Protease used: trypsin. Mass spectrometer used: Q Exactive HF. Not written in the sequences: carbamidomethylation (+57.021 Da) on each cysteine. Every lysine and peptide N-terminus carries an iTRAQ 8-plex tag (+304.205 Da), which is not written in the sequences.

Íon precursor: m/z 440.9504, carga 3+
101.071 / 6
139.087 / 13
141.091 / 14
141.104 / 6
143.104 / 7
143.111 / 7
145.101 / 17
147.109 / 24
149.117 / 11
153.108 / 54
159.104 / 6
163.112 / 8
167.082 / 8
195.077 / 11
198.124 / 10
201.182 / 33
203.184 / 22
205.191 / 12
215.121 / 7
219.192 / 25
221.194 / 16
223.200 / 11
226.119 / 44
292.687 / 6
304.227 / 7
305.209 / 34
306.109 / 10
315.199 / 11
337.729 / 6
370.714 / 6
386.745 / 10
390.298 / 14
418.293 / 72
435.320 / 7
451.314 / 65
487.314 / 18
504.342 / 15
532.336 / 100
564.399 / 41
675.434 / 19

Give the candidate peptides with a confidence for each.
LNPLGAK
Estimated confidence: strong

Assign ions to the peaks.
532.336 is b2 | 418.293 is b1 | 451.314 is y1 | 675.434 is y4-17 | 504.342 is a2 | 390.298 is a1 | 386.745 is y5-17^2

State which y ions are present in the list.
y1.

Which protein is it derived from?
Zinc finger protein 609 (A0A8C2NUE3), residues 223 to 229 (shared; other genes: 4).